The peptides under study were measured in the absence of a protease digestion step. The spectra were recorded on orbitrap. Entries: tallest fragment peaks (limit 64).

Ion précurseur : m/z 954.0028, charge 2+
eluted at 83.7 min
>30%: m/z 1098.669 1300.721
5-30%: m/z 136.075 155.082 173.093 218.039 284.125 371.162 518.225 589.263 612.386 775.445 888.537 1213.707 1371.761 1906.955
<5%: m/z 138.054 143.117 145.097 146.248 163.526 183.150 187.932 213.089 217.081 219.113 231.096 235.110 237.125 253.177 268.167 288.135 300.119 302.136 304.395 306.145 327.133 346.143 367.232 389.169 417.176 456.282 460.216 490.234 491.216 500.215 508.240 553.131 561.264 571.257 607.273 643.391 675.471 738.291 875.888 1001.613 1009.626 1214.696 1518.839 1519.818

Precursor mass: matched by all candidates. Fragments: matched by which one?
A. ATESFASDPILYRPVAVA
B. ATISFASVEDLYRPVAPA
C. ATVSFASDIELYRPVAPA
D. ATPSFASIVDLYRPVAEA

Best fit: A
Ion matches (b and y): 14 for A, 1 for B, 1 for C and 1 for D.

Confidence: firm
Annotation:
| m/z | ion |
|---|---|
| 456.282 | y5 |
| 612.386 | y6 |
| 775.445 | y7 |
| 888.537 | y8 |
| 1001.613 | y9 |
| 1098.669 | y10 |
| 1213.707 | y11 |
| 1300.721 | y12 |
| 1371.761 | y13 |
| 1518.839 | y14 |
| 173.093 | b2 |
| 302.136 | b3 |
| 389.169 | b4 |
| 607.273 | b6 |
| 155.082 | b2-H2O |
| 284.125 | b3-H2O |
| 371.162 | b4-H2O |
| 518.225 | b5-H2O |
| 589.263 | b6-H2O |
| 145.097 | a2 |
| 213.089 | int DP |
| 217.081 | int ES |
| 219.113 | int FA |
| 231.096 | int TE |
| 235.110 | int SF |
| 268.167 | int PVA |
| 288.135 | int SFA-H2O |
| 300.119 | int SDP |
| 306.145 | int SFA |
| 643.391 | int PILYR |
| 136.075 | Y immonium |